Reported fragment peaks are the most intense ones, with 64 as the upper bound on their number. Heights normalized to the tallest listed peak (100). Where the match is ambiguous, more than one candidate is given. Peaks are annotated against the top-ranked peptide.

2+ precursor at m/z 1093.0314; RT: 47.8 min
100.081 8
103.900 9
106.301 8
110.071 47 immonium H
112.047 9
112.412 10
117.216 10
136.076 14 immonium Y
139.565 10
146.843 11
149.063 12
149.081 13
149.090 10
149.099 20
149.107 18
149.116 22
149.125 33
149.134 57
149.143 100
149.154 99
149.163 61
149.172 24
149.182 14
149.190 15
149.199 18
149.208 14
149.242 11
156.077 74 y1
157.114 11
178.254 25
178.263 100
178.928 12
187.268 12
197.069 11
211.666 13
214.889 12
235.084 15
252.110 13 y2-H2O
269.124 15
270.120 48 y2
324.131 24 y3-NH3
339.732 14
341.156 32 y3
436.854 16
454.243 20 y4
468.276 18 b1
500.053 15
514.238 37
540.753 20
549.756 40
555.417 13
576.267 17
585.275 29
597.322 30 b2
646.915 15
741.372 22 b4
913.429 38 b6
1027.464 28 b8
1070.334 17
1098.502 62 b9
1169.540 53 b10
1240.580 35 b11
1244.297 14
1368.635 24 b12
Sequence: [+304.2071]-YEGSGDGGAAAQSLYIANH
Probability: 0.99
Could also be: none found
PTMs: a TMTpro tag on the N-terminus
Chemical formula: C88[13C]7H142N24[15N]2O33
Theoretical neutral mass: 2184.0408 Da
Precursor error: +3.4 ppm
Share of listed intensity explained: 35%
Bond coverage: 13 of 18
Protein match: Fructose-bisphosphate aldolase C (Aldoc, P05063)
Residues: 343-361
Protein's organism: Mus musculus
Neutral mass: 2184.048 Da

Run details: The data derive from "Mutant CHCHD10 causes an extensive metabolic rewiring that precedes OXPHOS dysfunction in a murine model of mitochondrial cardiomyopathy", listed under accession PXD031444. The sample was sourced from Mus musculus. Experimental condition: material: heart. The proteins were cleaved with trypsin. The spectra come from Orbitrap Fusion Lumos, and fragmentation was by HCD.